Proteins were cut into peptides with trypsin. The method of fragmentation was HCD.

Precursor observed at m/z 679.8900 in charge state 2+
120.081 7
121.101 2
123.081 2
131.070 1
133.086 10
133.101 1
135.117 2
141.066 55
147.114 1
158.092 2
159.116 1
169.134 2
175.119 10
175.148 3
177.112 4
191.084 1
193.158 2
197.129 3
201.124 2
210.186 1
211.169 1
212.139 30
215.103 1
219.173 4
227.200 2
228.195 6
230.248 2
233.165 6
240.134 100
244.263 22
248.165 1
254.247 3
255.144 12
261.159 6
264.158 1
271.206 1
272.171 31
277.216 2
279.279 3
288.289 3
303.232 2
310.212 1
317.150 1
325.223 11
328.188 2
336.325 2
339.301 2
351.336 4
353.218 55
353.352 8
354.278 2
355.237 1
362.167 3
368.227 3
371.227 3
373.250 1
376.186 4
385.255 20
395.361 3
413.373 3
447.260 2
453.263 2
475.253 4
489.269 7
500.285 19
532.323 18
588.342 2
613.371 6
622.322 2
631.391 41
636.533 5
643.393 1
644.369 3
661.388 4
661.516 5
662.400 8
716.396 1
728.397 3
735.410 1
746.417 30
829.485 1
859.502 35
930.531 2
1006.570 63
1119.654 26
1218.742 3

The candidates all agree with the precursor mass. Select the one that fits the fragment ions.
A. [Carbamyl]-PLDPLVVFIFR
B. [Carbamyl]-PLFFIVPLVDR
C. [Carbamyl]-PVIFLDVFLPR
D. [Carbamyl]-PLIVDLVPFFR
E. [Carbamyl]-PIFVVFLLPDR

The answer is C, [Carbamyl]-PVIFLDVFLPR.

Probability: 0.99
Marked peaks: 120.081 is Imm-F, 141.066 is b1, 158.092 is y1-NH3, 175.119 is y1, 212.139 is a2, 215.103 is internal DV, 233.165 is internal IF-CO, 240.134 is b2, 255.144 is y2-NH3, 261.159 is internal IF, 272.171 is y2, 325.223 is a3, 328.188 is internal LDV, 353.218 is b3, 362.167 is internal DVF, 368.227 is y3-NH3, 376.186 is internal FLD, 385.255 is y3, 475.253 is internal FLDV, 489.269 is internal IFLD, 500.285 is b4, 532.323 is y4, 613.371 is b5, 631.391 is y5, 728.397 is b6, 746.417 is y6, 859.502 is y7, 1006.570 is y8, 1119.654 is y9